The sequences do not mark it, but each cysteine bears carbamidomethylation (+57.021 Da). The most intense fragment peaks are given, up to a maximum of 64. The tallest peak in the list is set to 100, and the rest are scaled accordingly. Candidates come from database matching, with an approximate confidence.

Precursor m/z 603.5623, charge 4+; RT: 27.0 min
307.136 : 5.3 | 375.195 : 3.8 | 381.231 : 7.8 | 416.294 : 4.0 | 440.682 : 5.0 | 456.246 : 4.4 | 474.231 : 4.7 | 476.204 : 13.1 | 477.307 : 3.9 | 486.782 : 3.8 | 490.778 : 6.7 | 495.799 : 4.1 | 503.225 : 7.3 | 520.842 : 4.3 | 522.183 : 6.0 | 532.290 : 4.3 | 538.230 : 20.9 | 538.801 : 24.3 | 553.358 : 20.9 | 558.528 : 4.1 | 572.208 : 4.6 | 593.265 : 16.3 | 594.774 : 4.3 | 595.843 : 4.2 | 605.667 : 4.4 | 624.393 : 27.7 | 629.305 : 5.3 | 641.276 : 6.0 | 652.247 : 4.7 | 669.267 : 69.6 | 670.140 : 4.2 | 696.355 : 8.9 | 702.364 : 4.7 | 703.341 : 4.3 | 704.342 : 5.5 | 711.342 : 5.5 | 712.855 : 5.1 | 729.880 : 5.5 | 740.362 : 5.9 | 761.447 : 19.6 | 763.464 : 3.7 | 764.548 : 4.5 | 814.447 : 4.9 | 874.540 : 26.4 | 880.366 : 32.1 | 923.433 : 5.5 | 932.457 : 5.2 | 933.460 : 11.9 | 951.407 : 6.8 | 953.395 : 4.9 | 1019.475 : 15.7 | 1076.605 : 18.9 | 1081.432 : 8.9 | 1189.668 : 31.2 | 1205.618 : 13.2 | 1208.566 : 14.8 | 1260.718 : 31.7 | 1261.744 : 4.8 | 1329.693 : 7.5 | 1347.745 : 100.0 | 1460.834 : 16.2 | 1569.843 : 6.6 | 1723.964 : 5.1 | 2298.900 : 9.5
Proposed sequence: AHVDDMPNALSALSDLHAHKLR, very high
Modifications: none
Formula: C103H167N33O32S
Intensity explained: 64%
Cleavages seen: 13 of 21
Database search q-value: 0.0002
Source protein: Hemoglobin subunit alpha (HBA1, P69905)
Organism: Homo sapiens
Fragment assignments: 416.294 y3; 553.358 y4; 624.393 y5; 761.447 y6; 381.231 y6++; 874.540 y7; 1076.605 y9; 538.801 y9++; 1189.668 y10; 1260.718 y11; 1347.745 y12; 1460.834 y13; 538.230 b5; 669.267 b6; 880.366 b8; 440.682 b8++; 951.407 b9; 476.204 b9++; 486.782 y8-NH3++; 814.447 y15-H2O++; 641.276 a6

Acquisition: Species of origin: Homo sapiens. Enzymatic digestion was performed using trypsin. Instrument for these spectra: maXis.